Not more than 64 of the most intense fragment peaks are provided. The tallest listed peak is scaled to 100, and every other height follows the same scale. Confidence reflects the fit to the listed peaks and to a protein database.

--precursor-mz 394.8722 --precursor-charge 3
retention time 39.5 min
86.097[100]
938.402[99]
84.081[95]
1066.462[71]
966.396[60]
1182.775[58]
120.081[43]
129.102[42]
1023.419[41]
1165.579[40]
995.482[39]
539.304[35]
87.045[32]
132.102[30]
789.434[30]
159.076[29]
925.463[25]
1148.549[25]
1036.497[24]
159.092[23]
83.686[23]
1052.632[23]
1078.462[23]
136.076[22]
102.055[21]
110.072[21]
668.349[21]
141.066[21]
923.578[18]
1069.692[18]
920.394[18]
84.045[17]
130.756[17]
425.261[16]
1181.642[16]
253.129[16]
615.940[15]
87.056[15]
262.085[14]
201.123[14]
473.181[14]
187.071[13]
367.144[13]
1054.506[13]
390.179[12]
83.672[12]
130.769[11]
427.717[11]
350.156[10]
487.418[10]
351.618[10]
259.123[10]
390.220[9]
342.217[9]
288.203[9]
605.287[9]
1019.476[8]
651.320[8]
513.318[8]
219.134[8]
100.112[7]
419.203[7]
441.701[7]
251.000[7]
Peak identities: 132.102 y1, 288.203 y2, 425.261 y3, 539.304 y4, 668.349 y5, 427.717 y6++, 925.463 y7, 1054.506 y8, 651.320 y5-NH3, 419.203 y6-NH3++, 1036.497 y8-H2O, 84.045 imm(E-H2O), 84.081 imm(K-NH3), 86.097 imm(L/I), 87.056 imm(N), 102.055 imm(E), 110.072 imm(H), 159.092 imm(W)
Possible peptides:
  KEAWENHRL | 99%
Modifications: none; Calculated monoisotopic mass: 1181.5942 Da; Share of listed intensity explained: 32%; Cleavages seen: 8 of 8; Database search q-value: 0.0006; Protein match: Ubiquitin carboxyl-terminal hydrolase 4 (USP4, Q13107); Residues: 433-441; Organism: Homo sapiens; Precursor neutral mass: 1181.595 Da

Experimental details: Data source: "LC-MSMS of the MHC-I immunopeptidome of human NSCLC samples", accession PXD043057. Material from Homo sapiens was analysed. Sample conditions: material: lung tumor tissue; clinical group: non-small cell lung carcinoma; extract: MHC class I immunoprecipitation (W6/32), eluted peptides. The workflow contained no protease digestion step. Mass spectrometer used: orbitrap.